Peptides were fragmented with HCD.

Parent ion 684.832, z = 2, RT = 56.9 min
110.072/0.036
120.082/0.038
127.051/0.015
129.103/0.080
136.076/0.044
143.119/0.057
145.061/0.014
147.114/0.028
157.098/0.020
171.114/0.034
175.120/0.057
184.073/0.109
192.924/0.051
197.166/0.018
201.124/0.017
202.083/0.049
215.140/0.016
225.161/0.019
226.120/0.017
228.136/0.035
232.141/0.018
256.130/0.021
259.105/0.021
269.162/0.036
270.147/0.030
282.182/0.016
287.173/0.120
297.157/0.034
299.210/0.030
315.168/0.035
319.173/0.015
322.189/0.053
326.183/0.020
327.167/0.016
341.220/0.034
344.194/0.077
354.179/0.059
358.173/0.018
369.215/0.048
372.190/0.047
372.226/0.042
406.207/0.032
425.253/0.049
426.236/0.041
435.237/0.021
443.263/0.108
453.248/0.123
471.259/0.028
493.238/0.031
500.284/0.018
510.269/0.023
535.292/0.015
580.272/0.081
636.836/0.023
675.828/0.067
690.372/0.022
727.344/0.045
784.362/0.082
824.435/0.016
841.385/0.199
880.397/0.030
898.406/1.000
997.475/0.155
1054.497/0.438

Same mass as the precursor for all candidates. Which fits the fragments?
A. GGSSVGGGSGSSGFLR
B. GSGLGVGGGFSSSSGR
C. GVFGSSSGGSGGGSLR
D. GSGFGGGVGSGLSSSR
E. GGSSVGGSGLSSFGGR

The peptide is GSGLGVGGGFSSSSGR (B).

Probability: 0.99
Assignments:
imm. F	120.082
b2-18	127.051
int GV-28	129.103
int GL-28	143.119
b2	145.061
int GV	157.098
int GL	171.114
y1	175.120
b3-18	184.073
b3	202.083
int GLG	228.136
y2	232.141
a4	287.173
b4-18	297.157
b4	315.168
y3	319.173
a5	344.194
b5-18	354.179
b5	372.190
y4	406.207
a6	443.263
b6-18	453.248
b6	471.259
y5	493.238
b7-18	510.269
y6	580.272
parent-18^2	675.828
y7	727.344
y8	784.362
y9	841.385
y10-18	880.397
y10	898.406
y11	997.475
y12	1054.497